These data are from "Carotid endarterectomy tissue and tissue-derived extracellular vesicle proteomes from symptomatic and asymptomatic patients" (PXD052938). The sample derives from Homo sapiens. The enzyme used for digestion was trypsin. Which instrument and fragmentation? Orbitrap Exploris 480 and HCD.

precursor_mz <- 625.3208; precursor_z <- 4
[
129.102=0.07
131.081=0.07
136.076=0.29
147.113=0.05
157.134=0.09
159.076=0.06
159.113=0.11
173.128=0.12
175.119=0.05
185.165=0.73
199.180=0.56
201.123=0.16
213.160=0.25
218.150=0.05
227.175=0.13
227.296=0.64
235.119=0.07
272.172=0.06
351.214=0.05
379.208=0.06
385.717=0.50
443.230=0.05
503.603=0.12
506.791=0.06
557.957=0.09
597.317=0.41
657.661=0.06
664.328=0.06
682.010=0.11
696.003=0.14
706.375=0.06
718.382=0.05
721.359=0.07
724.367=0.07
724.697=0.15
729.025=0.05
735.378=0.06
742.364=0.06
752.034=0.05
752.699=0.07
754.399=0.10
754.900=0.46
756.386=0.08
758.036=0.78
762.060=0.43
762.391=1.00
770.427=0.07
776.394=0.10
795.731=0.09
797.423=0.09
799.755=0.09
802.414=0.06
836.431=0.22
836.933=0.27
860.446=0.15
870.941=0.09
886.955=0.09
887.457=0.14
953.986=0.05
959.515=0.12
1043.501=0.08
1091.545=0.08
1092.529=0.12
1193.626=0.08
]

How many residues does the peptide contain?
22 residues in total.

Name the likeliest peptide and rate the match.
1) LISVDTEHSNIYLQN[Deamidated]GPDRIGR - confident

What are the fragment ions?
136.076: Imm-Y; 175.119: y1+; 199.180: a2+; 227.175: b2+; 385.717: y7++; 443.230: y8++; 657.661: y17+++; 696.003: y18+++; 729.025: y19+++; 756.386: b20+++; 758.036: y20+++; 770.427: y7+; 795.731: y21+++; 802.414: y14++; 870.941: y15++; 1043.501: y18++

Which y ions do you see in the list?
y1, y7, y8, y14, y15, y17, y18, y19, y20 and y21.